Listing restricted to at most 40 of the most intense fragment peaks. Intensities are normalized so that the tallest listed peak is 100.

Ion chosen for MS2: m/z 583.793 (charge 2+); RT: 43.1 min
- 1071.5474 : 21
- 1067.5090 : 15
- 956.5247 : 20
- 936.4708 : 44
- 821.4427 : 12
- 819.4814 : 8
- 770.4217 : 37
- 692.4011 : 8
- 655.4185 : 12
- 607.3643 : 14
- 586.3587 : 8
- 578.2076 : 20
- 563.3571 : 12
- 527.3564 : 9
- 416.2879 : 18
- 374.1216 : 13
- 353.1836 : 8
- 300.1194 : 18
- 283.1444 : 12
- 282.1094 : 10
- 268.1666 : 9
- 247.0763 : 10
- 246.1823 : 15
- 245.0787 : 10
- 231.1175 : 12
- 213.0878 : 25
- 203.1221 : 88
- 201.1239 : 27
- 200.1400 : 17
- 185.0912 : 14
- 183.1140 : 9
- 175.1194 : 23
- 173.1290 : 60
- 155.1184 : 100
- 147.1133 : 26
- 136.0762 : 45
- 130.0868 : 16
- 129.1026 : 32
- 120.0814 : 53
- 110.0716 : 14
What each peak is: 203.12 [a2+], 120.08 [imm F], 936.47 [y8+], 129.10 [y1-H2O+], 147.11 [y1+], 416.29 [y4+], 130.09 [y1-NH3+], 246.18 [y2+], 1067.51 [y9+], 374.12 [DEE internal], 231.12 [b2+], 821.44 [y7+], 563.36 [y5+], 692.40 [y6+]
Leading candidate: VMDEEFGIVK
How sure: very high
Alternative assignments: nothing close
PTMs: none
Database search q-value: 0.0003
Neutral mass: 1165.571 Da

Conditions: The protein sample was treated with trypsin for digestion. The data were collected using HCD fragmentation.